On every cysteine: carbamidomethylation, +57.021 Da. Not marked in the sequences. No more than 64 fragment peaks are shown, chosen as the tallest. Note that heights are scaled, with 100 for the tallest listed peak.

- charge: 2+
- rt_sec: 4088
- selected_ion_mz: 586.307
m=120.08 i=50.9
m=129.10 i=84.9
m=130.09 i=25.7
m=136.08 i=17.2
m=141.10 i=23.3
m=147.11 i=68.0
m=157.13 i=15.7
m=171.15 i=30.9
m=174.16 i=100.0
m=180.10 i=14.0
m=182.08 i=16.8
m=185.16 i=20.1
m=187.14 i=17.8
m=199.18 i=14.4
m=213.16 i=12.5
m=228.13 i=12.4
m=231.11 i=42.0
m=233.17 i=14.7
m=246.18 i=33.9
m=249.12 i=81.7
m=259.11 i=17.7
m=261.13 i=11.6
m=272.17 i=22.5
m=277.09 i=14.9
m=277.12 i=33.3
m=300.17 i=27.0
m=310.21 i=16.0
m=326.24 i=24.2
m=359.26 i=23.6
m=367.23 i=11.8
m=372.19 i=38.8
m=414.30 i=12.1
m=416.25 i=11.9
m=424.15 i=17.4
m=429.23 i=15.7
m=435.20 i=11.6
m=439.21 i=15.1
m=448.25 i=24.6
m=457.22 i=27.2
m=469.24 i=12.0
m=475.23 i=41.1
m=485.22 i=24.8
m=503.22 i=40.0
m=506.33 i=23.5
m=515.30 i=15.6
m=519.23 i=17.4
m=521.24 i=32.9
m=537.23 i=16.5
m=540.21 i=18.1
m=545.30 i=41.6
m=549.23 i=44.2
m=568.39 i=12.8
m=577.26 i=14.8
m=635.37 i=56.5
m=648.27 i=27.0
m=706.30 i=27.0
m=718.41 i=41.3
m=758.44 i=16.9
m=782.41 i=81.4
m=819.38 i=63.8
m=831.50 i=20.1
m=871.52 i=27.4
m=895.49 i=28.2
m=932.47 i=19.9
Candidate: EFLM(+15.99)EFLVK
Estimated probability: 99%
Modified residues: oxidation on M4 | Calculated mass: 1170.5995 Da | Explained intensity: 45% | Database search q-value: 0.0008 | From protein: Cytochrome c peroxidase, mitochondrial (CCP1, Q5AEN1) | Taxon: Candida albicans | Precursor neutral mass: 1170.599 Da
Fragment annotation: y1 at 147.11, y2 at 246.18, y3 at 359.26, y4 at 506.33, y5 at 635.37, y6 at 782.41, y7 at 895.49, y7++ at 448.25, b2 at 277.12, b4 at 537.23, y1-H2O at 129.10, y1-NH3 at 130.09, y6-CH4SO at 718.41, y7-CH4SO at 831.50, y7-CH4SO++ at 416.25, b2-H2O at 259.11, b3-H2O at 372.19, b4-H2O at 519.23, b5-H2O at 648.27, a2 at 249.12, int(M(+15.99)EF) at 424.15, imm. F at 120.08

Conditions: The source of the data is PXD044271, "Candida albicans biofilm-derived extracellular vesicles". The biological source of the sample is Candida albicans. The enzyme used for digestion was trypsin. The peptides were measured on Q Exactive HF.